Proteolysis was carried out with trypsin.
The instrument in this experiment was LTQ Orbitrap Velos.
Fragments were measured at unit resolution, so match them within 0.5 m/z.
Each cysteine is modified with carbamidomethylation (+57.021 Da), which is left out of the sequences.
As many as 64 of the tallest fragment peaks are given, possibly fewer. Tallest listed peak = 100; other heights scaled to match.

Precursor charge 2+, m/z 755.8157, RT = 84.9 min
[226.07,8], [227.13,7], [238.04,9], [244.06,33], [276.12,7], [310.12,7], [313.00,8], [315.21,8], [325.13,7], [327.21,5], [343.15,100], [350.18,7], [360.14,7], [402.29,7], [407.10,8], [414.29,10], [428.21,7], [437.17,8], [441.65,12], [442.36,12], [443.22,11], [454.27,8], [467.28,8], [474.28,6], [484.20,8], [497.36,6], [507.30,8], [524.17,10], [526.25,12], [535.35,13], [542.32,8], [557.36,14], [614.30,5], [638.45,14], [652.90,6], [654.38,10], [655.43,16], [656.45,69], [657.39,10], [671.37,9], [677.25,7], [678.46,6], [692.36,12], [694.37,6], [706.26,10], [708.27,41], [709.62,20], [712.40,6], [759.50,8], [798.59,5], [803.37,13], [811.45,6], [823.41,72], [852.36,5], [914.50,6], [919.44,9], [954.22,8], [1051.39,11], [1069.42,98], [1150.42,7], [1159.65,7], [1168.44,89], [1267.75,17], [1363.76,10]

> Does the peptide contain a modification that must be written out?
No.

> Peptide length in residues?
Length: 13 residues.

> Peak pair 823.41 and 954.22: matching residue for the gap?
Delta = 130.81; match: methionine (M) (residue mass 131.04).

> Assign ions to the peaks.
y2 = 276.12; y3 = 407.10; y6 = 708.27; y7 = 823.41; y8 = 954.22; y9 = 1069.42; y9++ = 535.35; y10 = 1168.44; y11 = 1267.75; b2 = 244.06; b3 = 343.15; b4 = 442.36; b5 = 557.36; b7 = 803.37; y9-H2O = 1051.39; y9-H2O++ = 526.25; y10-H2O = 1150.42; b2-H2O = 226.07; b3-H2O = 325.13; b6-NH3 = 671.37; a3 = 315.21; a4 = 414.29

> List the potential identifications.
1. NEVVDMDGDEMTR (0.99)

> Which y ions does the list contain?
y2, y3, y6, y7, y8, y9, y10 and y11.

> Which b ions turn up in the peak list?
b2, b3, b4, b5 and b7.

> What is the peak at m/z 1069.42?
m/z: 1069.42 | Ion: y9 | Description: the last 9 residues (DMDGDEMTR), charge 1+